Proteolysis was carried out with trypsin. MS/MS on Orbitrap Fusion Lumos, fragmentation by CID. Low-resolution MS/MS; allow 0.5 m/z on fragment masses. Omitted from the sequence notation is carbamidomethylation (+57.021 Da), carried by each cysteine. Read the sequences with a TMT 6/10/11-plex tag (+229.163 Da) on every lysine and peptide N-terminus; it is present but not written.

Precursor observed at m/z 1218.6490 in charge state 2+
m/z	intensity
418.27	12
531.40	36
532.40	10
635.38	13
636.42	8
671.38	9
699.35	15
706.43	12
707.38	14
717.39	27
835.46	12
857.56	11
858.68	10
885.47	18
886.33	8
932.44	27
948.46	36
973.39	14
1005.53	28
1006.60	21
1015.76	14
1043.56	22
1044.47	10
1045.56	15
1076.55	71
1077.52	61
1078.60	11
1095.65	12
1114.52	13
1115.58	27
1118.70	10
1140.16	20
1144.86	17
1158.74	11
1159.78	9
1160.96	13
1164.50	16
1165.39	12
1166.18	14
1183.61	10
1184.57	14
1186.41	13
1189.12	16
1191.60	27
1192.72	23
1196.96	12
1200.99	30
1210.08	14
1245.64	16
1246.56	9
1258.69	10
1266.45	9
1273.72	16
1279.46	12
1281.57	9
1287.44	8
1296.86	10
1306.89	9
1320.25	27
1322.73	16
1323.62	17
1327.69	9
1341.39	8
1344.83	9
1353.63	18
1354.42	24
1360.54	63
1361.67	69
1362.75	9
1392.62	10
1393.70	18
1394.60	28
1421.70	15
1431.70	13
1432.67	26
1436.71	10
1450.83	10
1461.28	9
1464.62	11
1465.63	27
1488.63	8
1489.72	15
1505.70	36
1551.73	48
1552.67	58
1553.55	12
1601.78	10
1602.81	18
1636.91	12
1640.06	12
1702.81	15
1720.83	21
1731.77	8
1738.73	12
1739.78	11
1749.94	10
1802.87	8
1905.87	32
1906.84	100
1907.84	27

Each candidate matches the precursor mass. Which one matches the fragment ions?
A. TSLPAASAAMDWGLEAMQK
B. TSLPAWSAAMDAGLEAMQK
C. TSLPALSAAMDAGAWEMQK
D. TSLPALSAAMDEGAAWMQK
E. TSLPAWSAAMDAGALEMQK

Answer B: TSLPAWSAAMDAGLEAMQK.

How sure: 0.99
Marked peaks:
- 418.27: b2
- 531.40: b3
- 532.40: b3+i
- 635.38: y3
- 671.38: a5
- 699.35: b5
- 706.43: y4
- 835.46: y5
- 857.56: a6
- 885.47: b6
- 886.33: b6+i
- 948.46: y6
- 1005.53: y7
- 1006.60: y7+i
- 1043.56: b8
- 1044.47: b8+i
- 1076.55: y8
- 1077.52: y8+i
- 1114.52: b9
- 1191.60: y9
- 1192.72: y9+i
- 1245.64: b10
- 1246.56: b10+i
- 1322.73: y10
- 1360.54: b11
- 1393.70: y11
- 1431.70: b12
- 1464.62: y12
- 1488.63: b13
- 1551.73: y13
- 1552.67: y13+i
- 1601.78: b14
- 1702.81: a15
- 1720.83: y14-NH3
- 1905.87: y16